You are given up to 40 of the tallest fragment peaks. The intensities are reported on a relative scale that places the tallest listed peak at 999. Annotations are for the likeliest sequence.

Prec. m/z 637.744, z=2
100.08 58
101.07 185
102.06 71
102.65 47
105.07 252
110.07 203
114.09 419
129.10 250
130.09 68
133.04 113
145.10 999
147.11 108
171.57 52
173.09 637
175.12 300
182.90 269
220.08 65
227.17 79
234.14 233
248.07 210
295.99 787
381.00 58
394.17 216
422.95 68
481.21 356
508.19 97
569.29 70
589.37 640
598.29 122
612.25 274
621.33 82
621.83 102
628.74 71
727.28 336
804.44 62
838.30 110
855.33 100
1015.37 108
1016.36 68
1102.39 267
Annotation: 147.11 y1; 234.14 y2; 394.17 y3; 481.21 y4; 612.25 y5; 727.28 y6; 855.33 y7; 1015.37 y8; 508.19 y8(2+); 1102.39 y9; 173.09 b2; 129.10 y1-H2O; 130.09 y1-NH3; 838.30 y7-NH3; 145.10 a2; 628.74 precursor-H2O(2+); 220.08 int SC[Carbamidomethyl]-CO; 248.07 int SC[Carbamidomethyl]; 101.07 Imm-Q; 133.04 Imm-C(cam)
Possible identities: {"TASC[Carbamidomethyl]QDMSC[Carbamidomethyl]SK": 0.99}
Calculated mass: 1273.4737 Da; Explained intensity: 56%; Bond coverage: 9 of 10; Protein: P-selectin (SELP, P16109); Location: 160-170; Measured neutral mass: 1273.473 Da

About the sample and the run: Sample organism: Homo sapiens. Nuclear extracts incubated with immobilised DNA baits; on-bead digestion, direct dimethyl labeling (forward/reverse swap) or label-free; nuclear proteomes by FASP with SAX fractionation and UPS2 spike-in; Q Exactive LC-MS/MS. Sample details: material: peripheral blood mononuclear cell nuclear extract; treatment: none (nuclear proteome); extract: nuclear extract, FASP digest; method: label-free, UPS2 spike-in. Ions fragmented via HCD.